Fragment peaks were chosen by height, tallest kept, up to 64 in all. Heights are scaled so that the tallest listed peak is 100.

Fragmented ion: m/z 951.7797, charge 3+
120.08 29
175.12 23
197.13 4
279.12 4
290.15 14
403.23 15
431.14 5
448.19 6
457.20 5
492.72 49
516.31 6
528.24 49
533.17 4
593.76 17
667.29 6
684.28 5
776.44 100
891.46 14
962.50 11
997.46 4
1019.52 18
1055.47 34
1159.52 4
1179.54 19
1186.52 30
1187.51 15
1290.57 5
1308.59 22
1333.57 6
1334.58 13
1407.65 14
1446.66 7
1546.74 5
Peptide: M(ox)FFPYT(-h2o)QAAMFLVEC(cam)GADPYLIDR (70%)
Precursor neutral mass: 2852.317 Da
Marked peaks: {"immonium F": 120.08, "y1": 175.12, "int MF": 279.12, "y2": 290.15, "y3": 403.23, "y4": 516.31, "b5-H2O": 684.28, "y6": 776.44, "y7": 891.46, "y8": 962.50, "y9": 1019.52, "b9": 1055.47, "y10": 1179.54, "b10": 1186.52, "y11-H2O": 1290.57, "y11": 1308.59, "b11": 1333.57, "y12": 1407.65, "b12": 1446.66}

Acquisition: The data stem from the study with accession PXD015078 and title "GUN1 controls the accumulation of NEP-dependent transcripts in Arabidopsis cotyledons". Biological source: Arabidopsis thaliana. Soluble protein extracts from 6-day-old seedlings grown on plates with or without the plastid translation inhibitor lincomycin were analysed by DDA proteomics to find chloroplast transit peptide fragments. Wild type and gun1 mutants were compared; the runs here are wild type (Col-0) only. Recorded for this sample: strain: Col-0; genotype: wild type; material: seedlings (cotyledons); treatment: lincomycin; time: 6 days after sowing; extract: soluble protein fraction. Enzyme: trypsin. For these measurements the instrument was Q Exactive.